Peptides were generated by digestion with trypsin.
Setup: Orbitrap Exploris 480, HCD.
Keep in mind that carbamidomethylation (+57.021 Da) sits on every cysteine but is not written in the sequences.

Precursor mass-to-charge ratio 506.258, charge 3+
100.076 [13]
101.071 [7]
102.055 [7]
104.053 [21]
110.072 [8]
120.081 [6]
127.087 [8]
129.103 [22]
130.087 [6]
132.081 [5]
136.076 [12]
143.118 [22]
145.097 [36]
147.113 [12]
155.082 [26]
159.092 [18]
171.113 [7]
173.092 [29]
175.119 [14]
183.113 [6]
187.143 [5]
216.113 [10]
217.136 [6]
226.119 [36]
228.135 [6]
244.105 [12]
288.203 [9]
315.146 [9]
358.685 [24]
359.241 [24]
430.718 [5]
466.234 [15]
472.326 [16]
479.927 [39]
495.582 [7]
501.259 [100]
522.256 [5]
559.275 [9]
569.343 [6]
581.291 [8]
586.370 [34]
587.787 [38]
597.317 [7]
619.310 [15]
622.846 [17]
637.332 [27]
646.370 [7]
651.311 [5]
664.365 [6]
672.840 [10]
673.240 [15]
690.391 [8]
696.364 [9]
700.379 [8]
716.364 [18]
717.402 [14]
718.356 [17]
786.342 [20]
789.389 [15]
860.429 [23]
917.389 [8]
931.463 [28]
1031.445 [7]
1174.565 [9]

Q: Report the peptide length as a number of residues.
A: 15 amino acid residues.

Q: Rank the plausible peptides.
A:
  ATAVGWAAAHFSAEK [0.99]

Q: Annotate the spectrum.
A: 147.113 = y1, 581.291 = y5, 718.356 = y6, 789.389 = y7, 860.429 = y8, 430.718 = y8²⁺, 931.463 = y9, 466.234 = y9²⁺, 559.275 = y10²⁺, 1174.565 = y11, 587.787 = y11²⁺, 672.840 = y13²⁺, 173.092 = b2, 129.103 = y1-H2O, 130.087 = y1-NH3, 155.082 = b2-H2O, 226.119 = b3-H2O, 145.097 = a2, 228.135 = internal AVG, 315.146 = internal GWA, 102.055 = imm E, 110.072 = imm H, 120.081 = imm F, 159.092 = imm W

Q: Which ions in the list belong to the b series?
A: b2.

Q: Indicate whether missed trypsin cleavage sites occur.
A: It has none.

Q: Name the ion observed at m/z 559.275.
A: The ion observed at m/z 559.275 is y10²⁺. It represents the last 10 residues (WAAAHFSAEK), charge 2+.

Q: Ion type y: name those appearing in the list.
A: y1, y5, y6, y7, y8, y9, y10, y11 and y13.